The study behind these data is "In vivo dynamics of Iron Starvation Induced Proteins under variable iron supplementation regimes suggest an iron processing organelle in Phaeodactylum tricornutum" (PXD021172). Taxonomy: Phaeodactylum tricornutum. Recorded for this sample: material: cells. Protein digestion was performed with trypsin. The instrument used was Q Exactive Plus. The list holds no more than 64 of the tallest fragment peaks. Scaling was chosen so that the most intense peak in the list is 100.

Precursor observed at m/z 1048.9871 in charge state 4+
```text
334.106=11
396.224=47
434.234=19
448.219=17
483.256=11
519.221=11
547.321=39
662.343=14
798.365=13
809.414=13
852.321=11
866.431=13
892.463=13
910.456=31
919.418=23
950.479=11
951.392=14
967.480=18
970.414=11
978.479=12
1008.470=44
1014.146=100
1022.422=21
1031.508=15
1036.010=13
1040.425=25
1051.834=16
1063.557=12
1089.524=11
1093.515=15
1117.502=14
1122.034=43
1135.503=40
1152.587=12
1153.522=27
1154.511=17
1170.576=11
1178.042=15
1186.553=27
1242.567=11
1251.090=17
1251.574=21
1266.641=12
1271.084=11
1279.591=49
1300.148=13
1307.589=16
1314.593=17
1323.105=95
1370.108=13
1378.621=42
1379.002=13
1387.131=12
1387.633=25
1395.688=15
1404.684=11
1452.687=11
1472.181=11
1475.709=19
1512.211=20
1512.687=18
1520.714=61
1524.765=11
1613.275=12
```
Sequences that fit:
1. GGTTGYDM[+15.9949]AVALPGLQSGEEGDDD[+57.0215]LFKENNKTFDITTGR	45%
2. GGTTGYDM[+15.9949]AVALPGLQSGEEGDD[+57.0215]DLFKENNKTFDITTGR	20%
3. something unlisted	35%
The site of the modification is ambiguous.
Measured neutral mass: 4191.919 Da
Peak assignments (best match): 1014.146 -> y27+++; 1323.105 -> y23++; 1520.714 -> y27++; 1279.591 -> y22++; 396.224 -> internal PGLQ; 1122.034 -> y19++; 1378.621 -> y24-NH3++; 1135.503 -> b12-H2O; 547.321 -> y5; 910.456 -> y8; 1153.522 -> b12; 1186.553 -> y20++; 1387.633 -> y24++ isotope; 1040.425 -> b11; 1022.422 -> b11-H2O; 1512.211 -> y27-NH3++; 434.234 -> y4; 1314.593 -> y23-NH3++; 1251.090 -> y21++; 1051.834 -> y28+++; 1307.589 -> b14; 1395.688 -> y12; 1093.515 -> y18++; 1178.042 -> y20-NH3++; 951.392 -> b10-H2O; 662.343 -> y6; 809.414 -> y7; 892.463 -> y15++; 1036.010 -> y17++; 1266.641 -> y11; 978.479 -> y16++; 1387.131 -> y24++; 1152.587 -> y10; 1472.181 -> y26++; 334.106 -> internal DM[+15.9949]A; 1242.567 -> y21-NH3++; 483.256 -> internal PGLQS; 1089.524 -> b12-CH4SO; 1271.084 -> y22-NH3++; 519.221 -> b6-H2O; 852.321 -> b9-H2O